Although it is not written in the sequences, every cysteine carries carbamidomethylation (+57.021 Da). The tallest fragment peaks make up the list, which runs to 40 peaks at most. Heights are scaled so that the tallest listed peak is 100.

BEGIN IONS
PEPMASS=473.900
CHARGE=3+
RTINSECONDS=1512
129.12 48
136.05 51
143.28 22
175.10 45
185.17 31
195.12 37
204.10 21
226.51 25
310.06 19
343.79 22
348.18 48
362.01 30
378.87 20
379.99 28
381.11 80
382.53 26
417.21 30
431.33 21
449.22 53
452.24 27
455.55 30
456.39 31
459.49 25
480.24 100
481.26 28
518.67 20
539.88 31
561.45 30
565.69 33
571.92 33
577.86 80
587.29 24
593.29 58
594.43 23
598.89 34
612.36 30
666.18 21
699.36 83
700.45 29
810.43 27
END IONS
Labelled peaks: y2 (204.10); y4 (348.18); y5 (449.22); y6 (612.36); y7 (699.36); b2 (195.12); b3 (310.06); b4 (381.11); b5 (480.24); b6 (593.29); b11^2+ (565.69); y1-18 (129.12); y5-18 (431.33); a5 (452.24); imm Y (136.05); b5 iso1 (481.26); b6 iso1 (594.43); y7 iso1 (700.45)
Match: GHDAVIQSYTGSGK
Match confidence: near certain, 99%
Modified residues: none
Molecular formula: C60H94N18O22
Matched intensity: 54%
Bonds covered: 11 of 13
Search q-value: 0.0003
Neutral mass: 1418.678 Da

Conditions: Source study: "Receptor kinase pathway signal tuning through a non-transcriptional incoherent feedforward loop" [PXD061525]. organism=Arabidopsis thaliana. Experimental condition: treatment: CLE45 peptide; material: seedlings; dose: 20 nM; time: 2 h treatment; extract: anti-GFP immunoprecipitate, MAKR5 gel band 60-100 kDa. Digest: trypsin. These spectra were measured on Orbitrap Fusion. Fragment m/z values are accurate only to about 0.5.